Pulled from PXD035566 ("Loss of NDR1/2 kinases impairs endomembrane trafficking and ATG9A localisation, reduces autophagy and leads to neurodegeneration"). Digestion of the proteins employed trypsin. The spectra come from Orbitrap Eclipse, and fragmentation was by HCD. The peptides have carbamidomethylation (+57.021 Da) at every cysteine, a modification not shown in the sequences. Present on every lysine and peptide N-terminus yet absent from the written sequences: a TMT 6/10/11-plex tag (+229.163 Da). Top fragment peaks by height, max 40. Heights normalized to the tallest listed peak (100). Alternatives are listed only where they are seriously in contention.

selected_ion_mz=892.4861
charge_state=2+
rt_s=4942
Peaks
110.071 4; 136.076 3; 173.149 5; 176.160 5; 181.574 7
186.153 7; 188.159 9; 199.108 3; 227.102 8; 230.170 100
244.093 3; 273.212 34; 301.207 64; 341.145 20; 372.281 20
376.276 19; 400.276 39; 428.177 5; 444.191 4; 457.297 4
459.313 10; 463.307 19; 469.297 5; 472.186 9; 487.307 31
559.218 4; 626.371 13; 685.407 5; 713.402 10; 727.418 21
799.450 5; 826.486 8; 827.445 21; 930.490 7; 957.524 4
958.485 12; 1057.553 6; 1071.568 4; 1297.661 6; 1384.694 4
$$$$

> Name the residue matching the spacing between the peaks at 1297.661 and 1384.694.
Difference 87.033, in line with serine (S) (residue mass 87.032).

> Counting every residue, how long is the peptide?
A total of 12 residues.

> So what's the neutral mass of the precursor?
Neutral mass: 1782.958 Da; formula: (m/z − 1.00728) × 2.

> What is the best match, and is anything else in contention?
AVSPENMVTYSK
Conf.: high
Other candidates: none close

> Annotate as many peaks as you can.
136.076 imm. Y, 199.108 internal PE-CO, 227.102 internal PE, 230.170 intact tag, 244.093 internal EN, 273.212 a1, 301.207 b1, 341.145 internal PEN, 372.281 a2, 376.276 y1, 400.276 b2, 428.177 internal SPEN, 459.313 a3, 463.307 y2, 469.297 b3-H2O, 472.186 internal PENM, 487.307 b3, 626.371 y3, 685.407 a5, 713.402 b5, 727.418 y4, 799.450 a6, 826.486 y5, 827.445 b6, 930.490 a7, 957.524 y6, 958.485 b7, 1057.553 b8, 1071.568 y7, 1297.661 y9, 1384.694 y10

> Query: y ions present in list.
y1, y2, y3, y4, y5, y6, y7, y9 and y10.

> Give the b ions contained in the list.
b1, b2, b3, b5, b6, b7 and b8.

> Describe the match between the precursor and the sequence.
Taking 892.4869 as the calculated m/z, the error equals -0.9 ppm.

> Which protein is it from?
OX-2 membrane glycoprotein (Cd200, O54901), residues 69 to 80.